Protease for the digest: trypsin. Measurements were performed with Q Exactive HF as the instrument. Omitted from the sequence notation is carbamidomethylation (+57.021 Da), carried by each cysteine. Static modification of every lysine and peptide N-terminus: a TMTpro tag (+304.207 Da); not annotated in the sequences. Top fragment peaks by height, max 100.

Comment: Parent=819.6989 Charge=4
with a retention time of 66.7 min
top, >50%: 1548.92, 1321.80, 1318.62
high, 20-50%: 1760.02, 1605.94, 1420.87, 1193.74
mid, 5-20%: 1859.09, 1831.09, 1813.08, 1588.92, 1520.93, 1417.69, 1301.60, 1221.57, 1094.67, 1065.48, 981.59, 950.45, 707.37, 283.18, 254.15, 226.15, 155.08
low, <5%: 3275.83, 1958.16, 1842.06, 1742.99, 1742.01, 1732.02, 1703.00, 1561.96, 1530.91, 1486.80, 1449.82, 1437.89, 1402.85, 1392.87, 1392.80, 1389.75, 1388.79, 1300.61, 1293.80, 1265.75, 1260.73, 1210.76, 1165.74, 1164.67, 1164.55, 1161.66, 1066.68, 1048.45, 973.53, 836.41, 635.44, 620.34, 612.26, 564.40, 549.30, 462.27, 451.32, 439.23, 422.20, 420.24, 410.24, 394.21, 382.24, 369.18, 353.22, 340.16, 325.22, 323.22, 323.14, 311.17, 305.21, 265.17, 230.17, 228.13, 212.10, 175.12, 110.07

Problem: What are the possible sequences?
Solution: DKELVQVQGPGVVPGVDNESASSSIR
Reliability: very strong

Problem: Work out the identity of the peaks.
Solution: 175.12 y1, 462.27 y4, 549.30 y5, 620.34 y6, 707.37 y7, 836.41 y8, 950.45 y9, 1065.48 y10, 1164.55 y11, 1221.57 y12, 1318.62 y13, 1417.69 y14, 420.24 b1, 981.59 b3, 1094.67 b4, 1193.74 b5, 1321.80 b6, 1420.87 b7, 1548.92 b8, 1605.94 b9, 1703.00 b10, 1760.02 b11, 1859.09 b12, 1958.16 b13, 1048.45 y10-NH3, 1300.61 y13-H2O, 1301.60 y13-NH3, 1402.85 b7-H2O, 1530.91 b8-H2O, 1588.92 b9-NH3, 1742.01 b11-H2O, 1742.99 b11-NH3, 1842.06 b12-NH3, 1066.68 a4, 1165.74 a5, 1293.80 a6, 1392.87 a7, 1520.93 a8, 1732.02 a11, 1831.09 a12, 155.08 int GP, 212.10 int GPG, 228.13 int VQ, 254.15 int PGV, 311.17 int GPGV, 340.16 int QGPG, 353.22 int PGVV, 369.18 int PGVD, 612.26 int PGVDNE, 305.21 intact tag